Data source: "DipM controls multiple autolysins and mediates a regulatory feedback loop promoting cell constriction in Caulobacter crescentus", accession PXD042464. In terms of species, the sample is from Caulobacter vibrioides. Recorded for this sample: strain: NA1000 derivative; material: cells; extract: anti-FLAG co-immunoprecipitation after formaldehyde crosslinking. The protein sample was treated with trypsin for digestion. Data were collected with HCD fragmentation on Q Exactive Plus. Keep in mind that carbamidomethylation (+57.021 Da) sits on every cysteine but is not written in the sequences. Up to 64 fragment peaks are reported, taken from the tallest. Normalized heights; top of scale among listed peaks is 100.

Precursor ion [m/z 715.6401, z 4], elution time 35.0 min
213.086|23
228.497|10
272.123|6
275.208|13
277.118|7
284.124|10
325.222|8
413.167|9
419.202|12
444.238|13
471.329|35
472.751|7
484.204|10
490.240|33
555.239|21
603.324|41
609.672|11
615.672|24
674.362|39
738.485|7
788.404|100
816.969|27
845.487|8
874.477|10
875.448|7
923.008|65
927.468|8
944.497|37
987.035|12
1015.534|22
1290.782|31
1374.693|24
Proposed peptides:
#1 [-17.0265]-QVHAALANVGAPDAEAAPTPKEPAVPVKK (prob. 99%)
Theoretical neutral mass: 2858.5290 Da | Mass error: +0.8 ppm | Bonds covered: 14 of 28 | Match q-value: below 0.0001 | Protein match: ROS/MUCR transcriptional regulator MucR2 (mucR2, A0A0H3C684) | Protein positions: 35-63 | Taxon: Caulobacter vibrioides | Observed mass: 2858.531 Da
Fragment ions: 213.086: int. PD | 272.123: int. AEA | 275.208: y2 | 284.124: int. APD | 325.222: int. PVK | 413.167: int. PDAE | 419.202: b4 | 444.238: b9++ | 471.329: y4 | 472.751: b10++ | 484.204: int. PDAEA | 490.240: b5 | 555.239: int. PDAEAA | 603.324: b6 | 615.672: y18+++ | 674.362: b7 | 738.485: y7 | 788.404: b8 | 816.969: y16++ | 874.477: y17++ | 923.008: y18++ | 927.468: b10-NH3 | 944.497: b10 | 987.035: y20++ | 1015.534: b11 | 1290.782: y12